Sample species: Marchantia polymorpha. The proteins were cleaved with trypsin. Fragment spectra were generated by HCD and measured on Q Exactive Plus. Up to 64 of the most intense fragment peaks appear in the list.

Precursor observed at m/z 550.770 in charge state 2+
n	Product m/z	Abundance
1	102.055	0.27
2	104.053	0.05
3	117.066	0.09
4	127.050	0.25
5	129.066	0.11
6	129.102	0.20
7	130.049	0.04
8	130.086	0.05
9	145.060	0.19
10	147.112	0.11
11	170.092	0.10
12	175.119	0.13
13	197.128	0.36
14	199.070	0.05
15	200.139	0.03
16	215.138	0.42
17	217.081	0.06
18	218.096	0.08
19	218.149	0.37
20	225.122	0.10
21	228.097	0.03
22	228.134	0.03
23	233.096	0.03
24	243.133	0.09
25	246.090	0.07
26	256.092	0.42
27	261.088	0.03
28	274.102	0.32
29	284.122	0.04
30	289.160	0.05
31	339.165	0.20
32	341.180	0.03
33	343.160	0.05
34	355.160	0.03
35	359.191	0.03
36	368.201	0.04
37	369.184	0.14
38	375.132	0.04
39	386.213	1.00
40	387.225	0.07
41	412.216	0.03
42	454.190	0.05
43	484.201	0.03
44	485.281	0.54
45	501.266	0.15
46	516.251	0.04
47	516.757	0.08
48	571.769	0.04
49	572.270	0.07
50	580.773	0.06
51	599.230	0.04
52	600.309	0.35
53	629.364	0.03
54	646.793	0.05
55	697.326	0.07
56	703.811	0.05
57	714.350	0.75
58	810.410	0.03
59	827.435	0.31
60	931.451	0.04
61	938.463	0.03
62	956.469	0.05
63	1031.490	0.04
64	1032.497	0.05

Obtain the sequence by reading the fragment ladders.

Neutral mass 1099.525 Da (precursor m/z 550.770, 2+).

From the C-terminus, the y series, with water plus one proton (19.018) as its origin:
y1 175.119: +156.101 = R
y2 289.160: +114.041 = N
y3 386.213: +97.053 = P
y4 485.281: +99.068 = V
y5 600.309: +115.028 = D
y6 714.350: +114.041 = N
y7 827.435: +113.085 = L/I
y8 956.469: +129.034 = E
How far from the last y ion to MH+? 144.06 = a gap (could be G + S, in either order)

Here is the b series, read from the N-terminus and starting from a proton (1.007):
b2 145.060: +144.053 = a gap (could be G + S, in either order)
b3 274.102: +129.042 = E

The steps fix {144.053}ELNDVPNR, where a mass stands for residues that they leave open. Read L as L or I.

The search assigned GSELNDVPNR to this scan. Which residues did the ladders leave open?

144.053 Da is GS, whose residues add up to 144.053.
Total: 1099.526 Da calculated, 1099.525 Da from the precursor.

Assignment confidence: near certain, 99%
Annotation:
175.12 → y(1)
289.16 → y(2)
386.21 → y(3)
485.28 → y(4)
600.31 → y(5)
714.35 → y(6)
827.44 → y(7)
956.47 → y(8)
145.06 → b(2)
274.10 → b(3)
368.20 → y(3)-H2O
810.41 → y(7)-NH3
938.46 → y(8)-H2O
127.05 → b(2)-H2O
256.09 → b(3)-H2O
484.20 → b(5)-NH3
599.23 → b(6)-NH3
117.07 → a(2)
197.13 → internal-VP
199.07 → internal-SE-H2O
200.14 → internal-LN-CO
215.14 → internal-EL-CO
217.08 → internal-SE
225.12 → internal-EL-H2O
228.13 → internal-LN
243.13 → internal-EL
343.16 → internal-LND
102.06 → imm E